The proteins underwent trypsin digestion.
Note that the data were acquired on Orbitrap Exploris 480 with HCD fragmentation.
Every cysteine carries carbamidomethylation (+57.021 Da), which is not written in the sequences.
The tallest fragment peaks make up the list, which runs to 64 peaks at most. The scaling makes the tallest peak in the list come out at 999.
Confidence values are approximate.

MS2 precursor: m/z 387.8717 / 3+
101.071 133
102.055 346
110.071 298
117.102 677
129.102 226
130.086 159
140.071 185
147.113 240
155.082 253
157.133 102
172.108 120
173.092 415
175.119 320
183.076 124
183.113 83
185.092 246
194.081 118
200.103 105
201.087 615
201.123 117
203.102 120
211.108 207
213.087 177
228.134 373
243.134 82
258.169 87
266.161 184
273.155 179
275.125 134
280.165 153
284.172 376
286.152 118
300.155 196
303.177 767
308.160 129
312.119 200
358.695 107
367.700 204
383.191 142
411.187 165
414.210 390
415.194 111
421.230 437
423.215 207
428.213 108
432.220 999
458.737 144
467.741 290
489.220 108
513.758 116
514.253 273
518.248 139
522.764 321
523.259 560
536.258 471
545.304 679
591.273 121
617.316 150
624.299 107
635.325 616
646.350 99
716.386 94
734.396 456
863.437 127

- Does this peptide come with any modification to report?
  None.

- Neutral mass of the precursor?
  Using (m/z − 1.00728) × 3, the mass is 1160.593 Da.

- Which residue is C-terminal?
  Lysine, K.

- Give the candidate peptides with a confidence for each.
    VQAEVVDHHK	0.99

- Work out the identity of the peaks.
  y_1 147.113
y_2 284.172
y_3 421.230
y_4 536.258
y_5 635.325
y_6 734.396
y_6^2+ 367.700
y_7 863.437
y_7^2+ 432.220
y_8^2+ 467.741
b_2 228.134
b_4 428.213
y_1-18 129.102
y_1-17 130.086
y_2-18 266.161
y_4-18 518.248
y_5-18 617.316
y_6-18 716.386
y_6-18^2+ 358.695
y_7-18^2+ 423.215
y_8-18^2+ 458.737
y_9-18^2+ 522.764
y_9-17^2+ 523.259
b_2-17 211.108
b_4-17 411.187
internal QA-28 172.108
internal AE-28 173.092
internal AE-18 183.076
internal QA 200.103
internal AE 201.087
internal HH 275.125
internal AEV 300.155
internal VDHH 489.220
Imm-Q 101.071
Imm-E 102.055
Imm-H 110.071

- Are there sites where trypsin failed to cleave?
  No site was missed.

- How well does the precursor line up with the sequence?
  Theoretical m/z = 387.8719, thus error = -0.5 ppm.